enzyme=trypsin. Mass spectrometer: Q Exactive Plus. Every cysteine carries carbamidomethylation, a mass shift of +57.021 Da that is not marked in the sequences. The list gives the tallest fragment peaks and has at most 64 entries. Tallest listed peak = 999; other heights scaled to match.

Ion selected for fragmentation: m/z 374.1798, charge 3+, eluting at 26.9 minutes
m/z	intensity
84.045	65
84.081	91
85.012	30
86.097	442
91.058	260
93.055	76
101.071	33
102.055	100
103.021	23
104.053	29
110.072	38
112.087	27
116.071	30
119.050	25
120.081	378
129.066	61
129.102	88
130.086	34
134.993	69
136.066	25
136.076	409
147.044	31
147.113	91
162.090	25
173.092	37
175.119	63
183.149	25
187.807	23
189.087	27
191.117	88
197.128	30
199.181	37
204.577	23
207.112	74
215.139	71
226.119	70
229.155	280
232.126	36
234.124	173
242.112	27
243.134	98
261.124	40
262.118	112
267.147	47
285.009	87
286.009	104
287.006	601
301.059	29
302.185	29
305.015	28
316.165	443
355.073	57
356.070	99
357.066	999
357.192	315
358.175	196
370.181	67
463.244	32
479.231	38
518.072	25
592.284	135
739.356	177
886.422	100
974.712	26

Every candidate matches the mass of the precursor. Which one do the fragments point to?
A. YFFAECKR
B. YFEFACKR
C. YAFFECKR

It is C, YAFFECKR. Counting the matched b and y ions gives 5 for A, 4 for B and 8 for C.

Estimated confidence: 99%
Ions assigned:
84.05,immonium E-H2O
84.08,immonium K-NH3
102.06,immonium E
112.09,immonium R-NH3
120.08,immonium F
136.08,immonium Y
175.12,y1
207.11,a2
232.13,y3(2+)
370.18,y5(2+)
463.24,y3
479.23,y7(2+)
592.28,y4
739.36,y5
886.42,y6